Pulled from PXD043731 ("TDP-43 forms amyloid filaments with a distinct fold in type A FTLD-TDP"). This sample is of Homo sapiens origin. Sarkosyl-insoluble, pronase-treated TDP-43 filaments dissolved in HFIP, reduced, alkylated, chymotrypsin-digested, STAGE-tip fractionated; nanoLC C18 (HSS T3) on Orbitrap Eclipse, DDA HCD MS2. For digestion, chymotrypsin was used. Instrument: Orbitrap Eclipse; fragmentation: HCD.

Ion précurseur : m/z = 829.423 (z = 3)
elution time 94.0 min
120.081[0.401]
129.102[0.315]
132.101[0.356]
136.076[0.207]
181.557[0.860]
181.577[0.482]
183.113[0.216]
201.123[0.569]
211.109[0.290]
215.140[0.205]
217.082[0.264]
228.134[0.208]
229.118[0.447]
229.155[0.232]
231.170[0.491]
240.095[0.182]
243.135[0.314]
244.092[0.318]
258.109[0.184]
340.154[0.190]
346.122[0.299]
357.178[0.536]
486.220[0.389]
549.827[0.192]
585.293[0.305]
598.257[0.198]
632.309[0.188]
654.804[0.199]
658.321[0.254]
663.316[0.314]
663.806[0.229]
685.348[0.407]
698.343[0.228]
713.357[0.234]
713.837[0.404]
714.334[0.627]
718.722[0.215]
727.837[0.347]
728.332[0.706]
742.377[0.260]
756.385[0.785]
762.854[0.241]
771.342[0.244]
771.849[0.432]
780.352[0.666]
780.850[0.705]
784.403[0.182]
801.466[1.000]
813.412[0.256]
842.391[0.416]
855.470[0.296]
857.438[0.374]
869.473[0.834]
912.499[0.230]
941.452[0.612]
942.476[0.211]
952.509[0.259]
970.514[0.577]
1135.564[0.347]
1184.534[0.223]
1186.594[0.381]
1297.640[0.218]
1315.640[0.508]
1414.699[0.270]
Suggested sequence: INEKEAALTSEEVGADLEQVEVL
P(correct): 99%
Mods: none
Molecular formula: C106H176N26O42
Calculated mass: 2485.2435 Da
Explained intensity: 37%
Bonds covered: 12 of 22
Taxon: Homo sapiens
Residues the ladder does not order: I1-N2, E5-A6, S10-E11, G14-E21
Fragment ions: 132.101 -> y1, 211.109 -> b2-NH3, 228.134 -> b2, 231.170 -> y2, 243.135 -> b4²⁺, 244.092 -> internal-GAD, 340.154 -> b3-NH3, 346.122 -> internal-SEE, 357.178 -> b3, 486.220 -> internal-DLEQ, 585.293 -> b11-NH3²⁺, 658.321 -> b12²⁺, 685.348 -> b6, 756.385 -> b7, 869.473 -> b8, 941.452 -> b18-H2O²⁺, 952.509 -> b9-H2O, 970.514 -> b9, 1186.594 -> b11, 1297.640 -> b12-H2O, 1315.640 -> b12, 1414.699 -> b13